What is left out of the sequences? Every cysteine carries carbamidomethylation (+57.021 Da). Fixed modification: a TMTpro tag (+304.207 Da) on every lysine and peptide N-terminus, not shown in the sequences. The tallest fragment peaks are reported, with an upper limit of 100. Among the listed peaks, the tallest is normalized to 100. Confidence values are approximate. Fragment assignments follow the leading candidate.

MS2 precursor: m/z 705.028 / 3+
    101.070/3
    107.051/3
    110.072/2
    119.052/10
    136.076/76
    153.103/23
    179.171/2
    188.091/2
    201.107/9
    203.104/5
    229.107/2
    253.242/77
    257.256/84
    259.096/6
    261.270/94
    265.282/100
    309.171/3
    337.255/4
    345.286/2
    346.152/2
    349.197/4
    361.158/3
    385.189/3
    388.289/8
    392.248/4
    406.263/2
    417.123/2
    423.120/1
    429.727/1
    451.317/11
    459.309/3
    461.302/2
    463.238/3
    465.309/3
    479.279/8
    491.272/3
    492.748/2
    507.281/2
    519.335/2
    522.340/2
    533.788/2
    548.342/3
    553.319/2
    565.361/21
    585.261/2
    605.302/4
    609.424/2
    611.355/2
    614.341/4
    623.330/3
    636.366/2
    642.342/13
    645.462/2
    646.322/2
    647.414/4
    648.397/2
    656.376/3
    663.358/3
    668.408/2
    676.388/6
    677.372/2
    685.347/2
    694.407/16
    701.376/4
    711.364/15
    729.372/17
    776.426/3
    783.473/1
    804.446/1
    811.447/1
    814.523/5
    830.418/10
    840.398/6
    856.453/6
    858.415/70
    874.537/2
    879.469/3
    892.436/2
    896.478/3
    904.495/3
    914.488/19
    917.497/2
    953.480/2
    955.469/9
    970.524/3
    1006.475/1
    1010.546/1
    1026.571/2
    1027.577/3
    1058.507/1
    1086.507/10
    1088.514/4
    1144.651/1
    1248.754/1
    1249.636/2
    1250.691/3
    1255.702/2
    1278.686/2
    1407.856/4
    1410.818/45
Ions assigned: 136.076: immonium Y | 858.415: b5 | 565.361: y2 | 914.488: y5 | 729.372: b4 | 694.407: y3 | 711.364: b4-H2O | 642.342: b3 | 451.317: y1 | 1086.507: b7 | 830.418: a5 | 955.469: b6 | 479.279: b2 | 676.388: y3-H2O | 840.398: b5-H2O | 701.376: a4 | 392.248: b1 | 614.341: a3 | 1027.577: y6 | 896.478: y5-H2O | 548.342: y2-NH3 | 677.372: y3-NH3 | 1010.546: y6-NH3 | 1058.507: a7
Best hit: SSYSEPMIGYENK, very strong, 99%
Mods: only the fixed ones; Formula: C81[13C]14H147N17[15N]4O30S; Explained intensity: 35%; Bonds covered: 11 of 12; Protein match: Galectin-3-binding protein (Lgals3bp, G3H3E4); Protein positions: 498-510; Measured neutral mass: 2112.062 Da

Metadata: The sample was sourced from Cricetulus griseus. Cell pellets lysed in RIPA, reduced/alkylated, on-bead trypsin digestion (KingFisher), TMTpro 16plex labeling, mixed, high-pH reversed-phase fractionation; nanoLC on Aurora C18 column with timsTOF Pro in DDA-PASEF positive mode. Sample details: run type: fraction series; strain: CHO-K1 GS; material: cells; extract: tryptic peptides, high pH reversed-phase fraction; fraction: fraction 2. Digest: trypsin. Instrument | timsTOF Pro.